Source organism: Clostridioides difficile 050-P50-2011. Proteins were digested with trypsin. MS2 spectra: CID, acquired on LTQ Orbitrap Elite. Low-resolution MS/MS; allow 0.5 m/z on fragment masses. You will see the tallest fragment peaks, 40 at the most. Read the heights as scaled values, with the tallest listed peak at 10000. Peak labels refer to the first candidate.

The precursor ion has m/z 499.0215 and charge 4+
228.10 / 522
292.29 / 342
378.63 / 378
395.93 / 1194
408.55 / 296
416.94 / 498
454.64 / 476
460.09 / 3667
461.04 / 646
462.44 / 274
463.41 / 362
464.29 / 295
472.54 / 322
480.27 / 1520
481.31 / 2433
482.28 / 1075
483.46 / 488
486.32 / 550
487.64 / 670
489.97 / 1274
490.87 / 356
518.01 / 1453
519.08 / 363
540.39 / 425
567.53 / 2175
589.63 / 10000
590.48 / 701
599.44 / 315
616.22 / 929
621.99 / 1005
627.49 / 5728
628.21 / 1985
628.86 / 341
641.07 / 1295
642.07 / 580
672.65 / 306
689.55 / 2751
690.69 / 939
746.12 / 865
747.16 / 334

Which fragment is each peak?
b(2) at 228.10 | y(7)^2 at 395.93 | y(4) or y(8)^2 at 460.09 | b(8)^2 at 480.27 | y(9)^2 at 518.01 | y(10)^2 or b(15)-H2O^3 at 567.53 | y(15)^3 at 589.63 | b(5) at 616.22 | y(16)^3 at 627.49 | y(11)^2 at 641.07 | y(12)^2 at 689.55 | y(13)^2 at 746.12

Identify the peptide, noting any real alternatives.
LNFKLPFVDESKDAIEK, probability 99%